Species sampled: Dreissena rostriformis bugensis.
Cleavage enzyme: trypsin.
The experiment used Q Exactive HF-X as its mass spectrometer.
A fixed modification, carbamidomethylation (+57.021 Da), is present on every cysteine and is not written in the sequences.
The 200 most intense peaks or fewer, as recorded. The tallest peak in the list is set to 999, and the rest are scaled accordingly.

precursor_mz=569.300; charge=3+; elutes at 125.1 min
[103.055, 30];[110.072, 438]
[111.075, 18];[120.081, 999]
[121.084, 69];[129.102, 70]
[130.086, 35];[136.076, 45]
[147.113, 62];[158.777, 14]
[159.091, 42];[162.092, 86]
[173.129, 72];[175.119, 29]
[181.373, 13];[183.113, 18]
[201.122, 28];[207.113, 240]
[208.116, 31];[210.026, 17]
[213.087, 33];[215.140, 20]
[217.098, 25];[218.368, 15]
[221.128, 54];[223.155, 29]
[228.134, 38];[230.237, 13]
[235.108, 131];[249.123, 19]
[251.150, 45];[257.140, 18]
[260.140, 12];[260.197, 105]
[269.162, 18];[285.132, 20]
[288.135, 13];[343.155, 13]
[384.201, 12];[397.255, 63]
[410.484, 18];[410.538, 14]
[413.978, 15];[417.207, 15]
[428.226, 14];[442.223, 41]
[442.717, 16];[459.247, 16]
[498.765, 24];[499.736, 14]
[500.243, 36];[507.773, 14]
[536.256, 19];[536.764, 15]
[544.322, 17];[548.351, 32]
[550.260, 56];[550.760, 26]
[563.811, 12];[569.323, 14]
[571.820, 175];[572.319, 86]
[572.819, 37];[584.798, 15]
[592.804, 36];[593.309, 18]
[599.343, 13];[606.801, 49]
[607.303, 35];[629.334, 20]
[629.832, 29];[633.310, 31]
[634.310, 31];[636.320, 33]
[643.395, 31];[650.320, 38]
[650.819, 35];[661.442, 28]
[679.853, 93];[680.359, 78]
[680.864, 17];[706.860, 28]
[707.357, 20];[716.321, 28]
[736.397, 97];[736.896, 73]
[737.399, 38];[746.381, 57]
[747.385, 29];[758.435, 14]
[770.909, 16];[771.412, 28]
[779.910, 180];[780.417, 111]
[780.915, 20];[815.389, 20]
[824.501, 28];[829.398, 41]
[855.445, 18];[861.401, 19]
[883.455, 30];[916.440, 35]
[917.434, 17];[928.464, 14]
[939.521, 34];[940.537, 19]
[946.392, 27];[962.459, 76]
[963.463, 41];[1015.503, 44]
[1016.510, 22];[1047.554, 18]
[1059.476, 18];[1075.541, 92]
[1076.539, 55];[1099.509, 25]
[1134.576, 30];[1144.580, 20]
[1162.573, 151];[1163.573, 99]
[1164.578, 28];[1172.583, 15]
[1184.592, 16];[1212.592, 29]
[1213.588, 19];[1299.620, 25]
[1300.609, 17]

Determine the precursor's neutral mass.
1704.878 Da, which is the difference m/z − 1.00728 multiplied by 3.

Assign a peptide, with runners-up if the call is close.
FSITDLRDDVFHLK - near certain

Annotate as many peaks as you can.
m/z 147.113: y1
m/z 260.197: y2
m/z 397.255: y3
m/z 544.322: y4
m/z 643.395: y5
m/z 571.820: y9 2+
m/z 629.334: y10 2+
m/z 679.853: y11 2+
m/z 736.397: y12 2+
m/z 779.910: y13 2+
m/z 235.108: b2
m/z 1162.573: b10
m/z 129.102: y1-H2O
m/z 130.086: y1-NH3
m/z 855.445: y7-H2O
m/z 428.226: y7-H2O 2+
m/z 770.909: y13-H2O 2+
m/z 771.412: y13-NH3 2+
m/z 217.098: b2-H2O
m/z 207.113: a2
m/z 1134.576: a10
m/z 173.129: int. SI-CO
m/z 183.113: int. SI-H2O
m/z 201.122: int. SI
m/z 215.140: int. IT
m/z 223.155: int. HL-CO
m/z 251.150: int. HL
m/z 257.140: int. FH-CO
m/z 285.132: int. FH
m/z 384.201: int. VFH
m/z 500.243: int. DLRD
m/z 110.072: imm. H
m/z 120.081: imm. F
m/z 111.075: imm. H 13C
m/z 121.084: imm. F 13C
m/z 208.116: a2 13C
m/z 572.319: y9 2+ 13C
m/z 572.819: y9 2+ 13C2
m/z 629.832: y10 2+ 13C
m/z 680.359: y11 2+ 13C
m/z 680.864: y11 2+ 13C2
m/z 736.896: y12 2+ 13C
m/z 737.399: y12 2+ 13C2
m/z 780.417: y13 2+ 13C
m/z 780.915: y13 2+ 13C2
m/z 1163.573: b10 13C
m/z 1164.578: b10 13C2

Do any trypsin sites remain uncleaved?
Cleavage did not occur after R7; the total is 1.

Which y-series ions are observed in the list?
y1, y2, y3, y4, y5, y9, y10, y11, y12 and y13.

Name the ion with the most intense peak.
The peak at m/z 120.081 belongs to imm. F, i.e. the immonium ion of phenylalanine.

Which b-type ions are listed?
b2 and b10.